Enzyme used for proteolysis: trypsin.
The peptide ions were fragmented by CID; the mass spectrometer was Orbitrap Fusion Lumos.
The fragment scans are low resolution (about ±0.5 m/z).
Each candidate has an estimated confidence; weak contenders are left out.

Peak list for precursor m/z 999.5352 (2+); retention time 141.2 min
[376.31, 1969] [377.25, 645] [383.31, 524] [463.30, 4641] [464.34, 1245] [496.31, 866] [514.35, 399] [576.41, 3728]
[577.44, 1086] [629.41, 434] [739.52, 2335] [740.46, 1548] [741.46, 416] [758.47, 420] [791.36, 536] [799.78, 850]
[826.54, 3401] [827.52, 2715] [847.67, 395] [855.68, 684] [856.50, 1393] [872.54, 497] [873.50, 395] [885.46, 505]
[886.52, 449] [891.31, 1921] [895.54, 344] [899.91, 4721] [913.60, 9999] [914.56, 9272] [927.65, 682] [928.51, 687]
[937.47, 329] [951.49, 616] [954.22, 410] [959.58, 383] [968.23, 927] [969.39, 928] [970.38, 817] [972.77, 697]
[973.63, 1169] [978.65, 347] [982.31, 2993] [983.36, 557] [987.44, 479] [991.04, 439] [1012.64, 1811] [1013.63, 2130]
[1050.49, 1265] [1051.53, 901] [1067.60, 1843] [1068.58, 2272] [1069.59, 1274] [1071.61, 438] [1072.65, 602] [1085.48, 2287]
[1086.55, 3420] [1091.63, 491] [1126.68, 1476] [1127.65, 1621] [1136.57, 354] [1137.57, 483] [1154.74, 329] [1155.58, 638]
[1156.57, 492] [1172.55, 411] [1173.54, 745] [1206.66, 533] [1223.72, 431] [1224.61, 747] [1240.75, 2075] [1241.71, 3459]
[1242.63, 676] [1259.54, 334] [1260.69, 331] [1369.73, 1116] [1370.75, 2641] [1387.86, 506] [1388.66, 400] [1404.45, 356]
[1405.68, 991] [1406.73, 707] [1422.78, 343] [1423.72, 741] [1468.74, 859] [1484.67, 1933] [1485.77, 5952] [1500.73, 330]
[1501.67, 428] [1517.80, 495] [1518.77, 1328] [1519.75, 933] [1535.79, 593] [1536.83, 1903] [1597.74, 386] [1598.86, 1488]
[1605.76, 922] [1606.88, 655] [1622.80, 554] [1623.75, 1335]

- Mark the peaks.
  376.31 -> y1 +K[TMT6plex] | 463.30 -> y2 +S | 576.41 -> y3 +L | 739.52 -> y4 +Y | 826.54 -> y5 +S | 913.60 -> y6 +S | 1012.64 -> y7 +V | 1126.68 -> y8 +N | 1240.75 -> y9 +N | 1369.73 -> y10 +E | 1484.67 -> y11 +D | 799.78 -> y12(2+) +L | 899.91 -> y14(2+) +SL | 514.35 -> b5 | 629.41 -> b6 +D | 758.47 -> b7 +E | 872.54 -> b8 +N | 1085.48 -> b10 +NV | 1172.55 -> b11 +S | 1259.54 -> b12 +S | 1422.78 -> b13 +Y | 1535.79 -> b14 +L | 1622.80 -> b15 +S | 895.54 -> y6-H2O | 1223.72 -> y9-NH3 | 383.31 -> b4-H2O | 496.31 -> b5-H2O | 1067.60 -> b10-H2O | 1068.58 -> b10-NH3 | 1154.74 -> b11-H2O | 1155.58 -> b11-NH3 | 1241.71 -> b12-H2O | 1405.68 -> b13-NH3 | 1517.80 -> b14-H2O | 1518.77 -> b14-NH3 | 1605.76 -> b15-NH3 | 377.25 -> y1 iso1 | 464.34 -> y2 iso1 | 577.44 -> y3 iso1 | 1069.59 -> b10-NH3 iso1 | 1156.57 -> b11-NH3 iso1 | 1260.69 -> b12 iso1 | 1406.73 -> b13-NH3 iso1 | 1519.75 -> b14-NH3 iso1 | 1606.88 -> b15-NH3 iso1

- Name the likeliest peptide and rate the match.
  TVSLLDENNVSSYLSK[TMT6plex]
Posterior probability: 99%

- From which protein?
  DNA-dependent protein kinase catalytic subunit (PRKDC, P78527), residues 3303 to 3318.

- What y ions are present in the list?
  y1, y2, y3, y4, y5, y6, y7, y8, y9, y10, y11, y12 and y14.

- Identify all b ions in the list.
  b5, b6, b7, b8, b10, b11, b12, b13, b14 and b15.